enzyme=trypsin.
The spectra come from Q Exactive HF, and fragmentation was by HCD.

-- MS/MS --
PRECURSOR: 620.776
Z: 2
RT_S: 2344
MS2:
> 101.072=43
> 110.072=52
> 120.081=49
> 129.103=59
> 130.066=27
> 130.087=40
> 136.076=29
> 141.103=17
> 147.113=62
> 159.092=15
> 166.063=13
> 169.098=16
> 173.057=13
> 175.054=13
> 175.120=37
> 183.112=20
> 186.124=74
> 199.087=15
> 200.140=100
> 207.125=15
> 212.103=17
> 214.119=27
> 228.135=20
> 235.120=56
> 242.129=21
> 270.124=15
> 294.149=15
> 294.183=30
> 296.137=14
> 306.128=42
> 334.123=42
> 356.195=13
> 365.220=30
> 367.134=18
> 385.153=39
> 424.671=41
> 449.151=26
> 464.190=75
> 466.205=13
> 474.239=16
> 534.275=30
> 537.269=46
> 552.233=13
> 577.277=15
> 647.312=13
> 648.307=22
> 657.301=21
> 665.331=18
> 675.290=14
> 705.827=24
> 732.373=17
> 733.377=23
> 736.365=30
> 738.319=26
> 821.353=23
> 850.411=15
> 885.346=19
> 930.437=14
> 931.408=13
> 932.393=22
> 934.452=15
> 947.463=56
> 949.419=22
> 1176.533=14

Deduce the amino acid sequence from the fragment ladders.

The precursor appears at m/z 620.776 with charge 2+; its neutral mass is 1239.537 Da.

For the y series, read from the C-terminus and start from water plus a proton (19.018):
y1 147.113: +128.095 = K
y2 294.149: +147.036 = M(+15.99)
y4 552.233: +258.084 = possibly E + E
y5 738.319: +186.086 = W
y6 885.346: +147.027 = M(+15.99)
The whole peptide (MH+) lies 355.20 above the last y ion, matching an unresolved gap

With a proton (1.007) as the starting point, the b ladder from the N-terminus reads:
b2 228.135: +227.128 = maybe A + R, or L/I + N, or Q + V; order not shown
b3 356.195: +128.060 = Q

So far the sequence reads {227.128}QM[Oxidation]W{258.084}M[Oxidation]K, with masses in place of the unread parts.

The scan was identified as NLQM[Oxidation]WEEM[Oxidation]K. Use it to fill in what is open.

227.128 = NL (calculated 227.127)
258.084 = EE (calculated 258.085)
The whole peptide comes to 1239.526 Da, against 1239.537 measured.

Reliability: 99%
Marked peaks: a2+ (200.140); y1+ (147.113); y1-H2O+ (129.103); immonium Q (101.072); y1-NH3+ (130.087); y5+ (738.319); y6-CH4SO+ (821.353); b2+ (228.135); y6+ (885.346); immonium W (159.092); y2+ (294.149); y4+ (552.233); b3+ (356.195)
Likely also present: M[Oxidation]WDPHNDPNAQGDAFK (3+), giving y2+ (294.183); b2+ (334.123); y3+ (365.220); b3+ (449.151); y5+ (537.269); y6+ (665.331); y7+ (736.365); y8+ (850.411); y9+ (947.463); y11+ (1176.533)